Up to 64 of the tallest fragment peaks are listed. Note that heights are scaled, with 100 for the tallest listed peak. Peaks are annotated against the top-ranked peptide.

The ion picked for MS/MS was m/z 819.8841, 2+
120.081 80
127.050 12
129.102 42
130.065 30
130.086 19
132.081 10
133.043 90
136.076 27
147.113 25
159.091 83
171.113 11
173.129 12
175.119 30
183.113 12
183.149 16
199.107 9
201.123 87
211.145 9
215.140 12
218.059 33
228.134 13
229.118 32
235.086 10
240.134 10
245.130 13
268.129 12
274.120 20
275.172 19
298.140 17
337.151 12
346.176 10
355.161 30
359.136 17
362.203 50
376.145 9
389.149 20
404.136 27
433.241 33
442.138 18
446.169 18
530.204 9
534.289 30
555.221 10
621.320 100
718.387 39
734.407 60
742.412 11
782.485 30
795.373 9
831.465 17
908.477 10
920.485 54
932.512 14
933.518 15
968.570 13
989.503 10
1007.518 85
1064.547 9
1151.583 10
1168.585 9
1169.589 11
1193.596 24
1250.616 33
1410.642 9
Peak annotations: [(147.113, "y1 +K"), (275.172, "y3 +GA"), (362.203, "y4 +S"), (433.241, "y5 +A"), (534.289, "y6 +T"), (621.320, "y7 +S"), (734.407, "y8 +I"), (920.485, "y9 +W"), (1007.518, "y10 +S"), (1193.596, "y11 +W"), (1250.616, "y12 +G"), (1410.642, "y13 +C[Carbamidomethyl]"), (229.118, "b2 +DL"), (389.149, "b3 +C[Carbamidomethyl]"), (446.169, "b4 +G"), (129.102, "y1-H2O"), (130.086, "y1-NH3"), (989.503, "y10-H2O"), (201.123, "a2"), (218.059, "int(C[Carbamidomethyl]G)"), (274.120, "int(LC[Carbamidomethyl])"), (404.136, "int(C[Carbamidomethyl]GW)"), (133.043, "Imm-C(cam)"), (159.091, "Imm-W")]
Plausible peptides:
1) DLC[Carbamidomethyl]GWSWISTASGAK (prob. 0.99)
Mods: carbamidomethylation on C3
Matched intensity: 60%
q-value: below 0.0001
Observed mass: 1637.754 Da
Residues whose order the peaks leave open: D1-L2, G13-A14

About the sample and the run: Sample source (organism): Ovis aries. Sample conditions: strain: hair sheep. The protein sample was treated with trypsin for digestion. The spectra were recorded on Q Exactive Plus.